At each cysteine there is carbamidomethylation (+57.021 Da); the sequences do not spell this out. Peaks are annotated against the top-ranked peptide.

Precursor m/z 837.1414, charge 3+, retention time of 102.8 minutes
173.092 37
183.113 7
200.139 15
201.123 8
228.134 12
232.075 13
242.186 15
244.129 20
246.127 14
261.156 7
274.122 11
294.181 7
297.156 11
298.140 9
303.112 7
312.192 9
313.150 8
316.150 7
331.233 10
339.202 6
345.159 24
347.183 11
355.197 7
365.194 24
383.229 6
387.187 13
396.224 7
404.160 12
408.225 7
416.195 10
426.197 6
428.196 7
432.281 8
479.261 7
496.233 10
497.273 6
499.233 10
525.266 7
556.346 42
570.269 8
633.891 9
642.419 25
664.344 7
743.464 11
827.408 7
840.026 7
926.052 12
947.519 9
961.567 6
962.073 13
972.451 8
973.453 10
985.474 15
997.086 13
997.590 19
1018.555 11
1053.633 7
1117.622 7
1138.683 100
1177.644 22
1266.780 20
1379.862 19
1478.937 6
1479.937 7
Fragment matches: 331.233 [y(3)+]; 432.281 [y(4)+]; 642.419 [y(6)+]; 743.464 [y(7)+]; 1138.683 [y(11)+]; 1266.780 [y(12)+]; 633.891 [y(12)++]; 1379.862 [y(13)+]; 1478.937 [y(14)+]; 840.026 [y(16)++]; 926.052 [y(18)++]; 961.567 [y(19)++]; 997.086 [y(20)++]; 1053.633 [y(21)++]; 173.092 [b(2)+]; 244.129 [b(3)+]; 404.160 [b(4)+]; 242.186 [y(2)-H2O+]; 499.233 [b(5)-H2O+]; 570.269 [b(6)-H2O+]; 183.113 [internal TV-H2O]; 200.139 [internal QV-CO]; 201.123 [internal TV]; 228.134 [internal QV]; 232.075 [internal AC]; 246.127 [internal CL-CO]; 274.122 [internal CL]; 294.181 [internal TPL-H2O]; 297.156 [internal PAQ]; 298.140 [internal N[Deamidated]TV-H2O]; 303.112 [internal AAC]; 312.192 [internal TPL]; 316.150 [internal N[Deamidated]TV]; 345.159 [internal ACL]; 383.229 [internal PLTA]; 396.224 [internal PAQV]; 416.195 [internal AACL]; 497.273 [internal PAQVT]; 997.590 [y(20)++ isotope]; 1479.937 [y(14)+ isotope]
Rank 1: TAACLAAGN[Deamidated]TVVLKPAQVTPLTALK
Assignment confidence: 0.95
PTMs: deamidation on N9
Share of listed intensity explained: 67%
Cleavages seen: 15 of 24
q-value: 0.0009
From protein: formyltetrahydrofolate dehydrogenase (aldh1l1, A0A8C4HCS5)
Position in protein: 623-647
Species: Dicentrarchus labrax
Measured neutral mass: 2508.402 Da

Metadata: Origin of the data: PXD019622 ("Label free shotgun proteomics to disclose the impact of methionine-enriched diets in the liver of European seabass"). Source species: Dicentrarchus labrax. Proteins were subjected to digestion with trypsin. Data acquired on Q Exactive.